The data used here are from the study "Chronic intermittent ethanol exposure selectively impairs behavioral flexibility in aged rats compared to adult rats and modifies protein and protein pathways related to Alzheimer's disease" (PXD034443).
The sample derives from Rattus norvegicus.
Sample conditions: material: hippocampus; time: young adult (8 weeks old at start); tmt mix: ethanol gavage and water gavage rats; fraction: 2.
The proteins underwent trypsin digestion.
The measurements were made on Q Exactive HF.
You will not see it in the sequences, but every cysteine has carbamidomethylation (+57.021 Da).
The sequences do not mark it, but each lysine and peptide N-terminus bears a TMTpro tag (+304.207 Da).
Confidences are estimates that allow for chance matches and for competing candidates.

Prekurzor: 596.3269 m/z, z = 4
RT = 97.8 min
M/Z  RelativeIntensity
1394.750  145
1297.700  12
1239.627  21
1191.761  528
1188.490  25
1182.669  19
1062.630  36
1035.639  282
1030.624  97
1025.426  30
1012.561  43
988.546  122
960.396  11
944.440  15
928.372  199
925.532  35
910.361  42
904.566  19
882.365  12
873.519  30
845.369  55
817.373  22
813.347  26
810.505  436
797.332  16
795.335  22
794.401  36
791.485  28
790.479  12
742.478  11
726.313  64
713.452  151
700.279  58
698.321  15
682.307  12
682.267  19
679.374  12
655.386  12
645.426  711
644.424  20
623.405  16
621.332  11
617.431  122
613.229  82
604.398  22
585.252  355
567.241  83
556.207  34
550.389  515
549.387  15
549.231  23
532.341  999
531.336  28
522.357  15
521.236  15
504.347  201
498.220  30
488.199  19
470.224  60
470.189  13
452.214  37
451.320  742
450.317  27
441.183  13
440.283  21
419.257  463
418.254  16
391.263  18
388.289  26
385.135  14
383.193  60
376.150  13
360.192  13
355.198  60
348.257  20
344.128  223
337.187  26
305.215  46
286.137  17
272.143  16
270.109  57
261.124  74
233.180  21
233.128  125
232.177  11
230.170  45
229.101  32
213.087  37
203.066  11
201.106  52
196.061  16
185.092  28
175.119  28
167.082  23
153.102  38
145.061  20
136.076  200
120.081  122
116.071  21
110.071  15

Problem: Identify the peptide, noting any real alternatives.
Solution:
  NLIPMDPN(+0.98)GLSDPYVK (almost certain)

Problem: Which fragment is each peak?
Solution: 532.34 is b2; 451.32 is y1; 645.43 is b3; 550.39 is y2; 419.26 is b1; 810.51 is y4; 585.25 is internal PN(+0.98)GLSD; 344.13 is internal PMD; 504.35 is a2; 136.08 is immonium Y; 713.45 is y3; 1394.75 is y10; 233.13 is internal PY-CO; 617.43 is a3; 988.55 is b6; 613.23 is internal PMDPN(+0.98)G; 261.12 is internal PY; 383.19 is internal PN(+0.98)GL; 470.22 is internal PN(+0.98)GLS; 270.11 is internal PN(+0.98)G; 201.11 is internal PM-CO; 305.22 is whole tag; 1012.56 is y6; 213.09 is internal DP; 925.53 is y5; 556.21 is internal PMDPN(+0.98); 229.10 is internal PM; 873.52 is b5; 185.09 is internal DP-CO; 1239.63 is b9-H2O; 1182.67 is y8; 391.26 is a1; 385.14 is internal DPN(+0.98)G; 360.19 is internal PYV; 376.15 is internal DPY; 441.18 is internal PMDP; 1297.70 is y9; 203.07 is internal SD; 742.48 is b4

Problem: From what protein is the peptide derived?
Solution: Protein kinase C alpha type (Prkca, P05696), residues 182 to 197 (shared; other genes: 1).

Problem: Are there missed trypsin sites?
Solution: None present.

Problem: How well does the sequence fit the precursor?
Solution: Computed m/z 596.3272, giving -0.5 ppm error.

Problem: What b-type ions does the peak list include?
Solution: b1, b2, b3, b4, b5 and b6.